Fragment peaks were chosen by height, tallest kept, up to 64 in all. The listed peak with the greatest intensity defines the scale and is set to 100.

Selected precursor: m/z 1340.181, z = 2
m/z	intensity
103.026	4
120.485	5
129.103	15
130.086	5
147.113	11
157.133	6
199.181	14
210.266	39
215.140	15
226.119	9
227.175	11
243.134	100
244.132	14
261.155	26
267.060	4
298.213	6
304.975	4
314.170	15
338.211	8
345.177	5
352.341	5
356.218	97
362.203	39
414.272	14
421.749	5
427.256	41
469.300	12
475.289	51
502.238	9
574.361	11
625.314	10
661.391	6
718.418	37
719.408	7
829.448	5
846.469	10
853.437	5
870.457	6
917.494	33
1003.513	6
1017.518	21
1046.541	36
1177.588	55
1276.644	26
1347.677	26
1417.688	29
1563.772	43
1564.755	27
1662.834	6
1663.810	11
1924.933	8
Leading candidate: IELIASENFVSEAVMEAQGSVLTNK
Chance of being right: 99%
Monoisotopic mass: 2678.3473 Da | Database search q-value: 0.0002 | Residues the ladder does not order: I1-E2, A5-N8, S11-E12
Fragment ions: 129.103 [y1-H2O+]; 130.086 [y1-NH3+]; 147.113 [y1+]; 199.181 [int LI-CO]; 215.140 [a2+]; 227.175 [int LI]; 243.134 [b2+]; 244.132 [y2-NH3+]; 261.155 [y2+]; 298.213 [int LIA]; 338.211 [b3-H2O+]; 345.177 [y3-NH3+]; 356.218 [b3+]; 362.203 [y3+]; 427.256 [int ELIA]; 469.300 [b4+]; 475.289 [y4+]; 574.361 [y5+]; 661.391 [y6+]; 718.418 [y7+]; 829.448 [y8-NH3+]; 846.469 [y8+]; 853.437 [b8-NH3+]; 870.457 [b8+]; 917.494 [y9+]; 1017.518 [b9+]; 1046.541 [y10+]; 1177.588 [y11+]; 1276.644 [y12+]; 1347.677 [y13+]; 1563.772 [y15+]; 1662.834 [y16+]

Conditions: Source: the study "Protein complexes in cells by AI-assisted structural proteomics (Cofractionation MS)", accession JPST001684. The sample was obtained from Bacillus subtilis subsp. subtilis str. 168. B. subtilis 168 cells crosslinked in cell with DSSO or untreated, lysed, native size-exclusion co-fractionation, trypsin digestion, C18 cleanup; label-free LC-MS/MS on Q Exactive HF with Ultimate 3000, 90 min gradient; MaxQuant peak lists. Experimental condition: strain: 168. Protein cleavage by trypsin.